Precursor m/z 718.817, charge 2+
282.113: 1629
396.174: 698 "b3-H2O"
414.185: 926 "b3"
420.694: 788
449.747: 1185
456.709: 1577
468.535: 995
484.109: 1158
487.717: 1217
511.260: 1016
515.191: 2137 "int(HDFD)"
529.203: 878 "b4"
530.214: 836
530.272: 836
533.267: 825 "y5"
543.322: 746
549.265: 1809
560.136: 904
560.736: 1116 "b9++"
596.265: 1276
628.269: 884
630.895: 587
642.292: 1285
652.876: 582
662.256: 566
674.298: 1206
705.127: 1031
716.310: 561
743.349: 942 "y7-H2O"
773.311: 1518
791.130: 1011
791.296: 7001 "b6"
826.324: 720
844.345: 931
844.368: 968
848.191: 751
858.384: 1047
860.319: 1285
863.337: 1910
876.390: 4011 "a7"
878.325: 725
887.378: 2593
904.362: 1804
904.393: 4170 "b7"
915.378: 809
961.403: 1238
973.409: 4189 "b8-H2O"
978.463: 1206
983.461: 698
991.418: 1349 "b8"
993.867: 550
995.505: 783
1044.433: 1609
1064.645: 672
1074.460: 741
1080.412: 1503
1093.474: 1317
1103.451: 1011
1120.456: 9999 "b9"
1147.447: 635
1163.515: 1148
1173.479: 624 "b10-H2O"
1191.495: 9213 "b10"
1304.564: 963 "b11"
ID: EFHDFDLSEALN
Match confidence: confident, 99%
PTMs: none; Elemental formula: C64H89N15O23; Monoisotopic mass: 1435.6256 Da; Intensity explained: 49%; Precursor neutral mass: 1435.619 Da

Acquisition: Enzymatic digestion was performed using trypsin.